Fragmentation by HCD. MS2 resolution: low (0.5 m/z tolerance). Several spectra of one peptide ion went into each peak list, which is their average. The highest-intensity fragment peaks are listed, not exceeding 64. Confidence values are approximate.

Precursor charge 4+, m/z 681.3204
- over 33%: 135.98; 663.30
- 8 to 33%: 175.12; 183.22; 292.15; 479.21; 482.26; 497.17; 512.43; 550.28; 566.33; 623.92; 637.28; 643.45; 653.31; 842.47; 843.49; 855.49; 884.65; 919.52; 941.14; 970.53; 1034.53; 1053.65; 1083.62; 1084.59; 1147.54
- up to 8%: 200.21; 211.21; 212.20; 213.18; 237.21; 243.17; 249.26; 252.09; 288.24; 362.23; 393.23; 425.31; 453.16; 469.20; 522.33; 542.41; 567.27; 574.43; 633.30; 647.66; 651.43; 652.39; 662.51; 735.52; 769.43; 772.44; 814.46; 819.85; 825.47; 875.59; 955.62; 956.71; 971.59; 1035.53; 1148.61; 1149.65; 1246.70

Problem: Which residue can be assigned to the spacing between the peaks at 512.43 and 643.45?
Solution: The separation is 131.02, consistent with methionine (M) at residue mass 131.04.

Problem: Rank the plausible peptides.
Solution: HNQADLYLETYQVLDM[+15.9949]EMSHLR [0.95]

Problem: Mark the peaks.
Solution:
175.12	y1
288.24	y2
425.31	y3
512.43	y4
643.45	y5
772.44	y6
919.52	y7
1034.53	y8
1147.54	y9
574.43	y9^2
1246.70	y10
623.92	y10^2
769.43	y12^2
884.65	y14^2
941.14	y15^2
252.09	b2
566.33	b5
842.47	b7
955.62	b8
875.59	y14-H2O^2
362.23	b3-H2O
825.47	b7-NH3
651.43	a6
814.46	a7
135.98	immonium Y
567.27	b5 isotope
843.49	b7 isotope
1035.53	y8 isotope
1148.61	y9 isotope

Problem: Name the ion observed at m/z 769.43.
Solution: The ion y12^2 accounts for m/z 769.43: the last 12 residues (YQVLDMEMSHLR), charge 2+.

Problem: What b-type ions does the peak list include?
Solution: b2, b5, b7 and b8.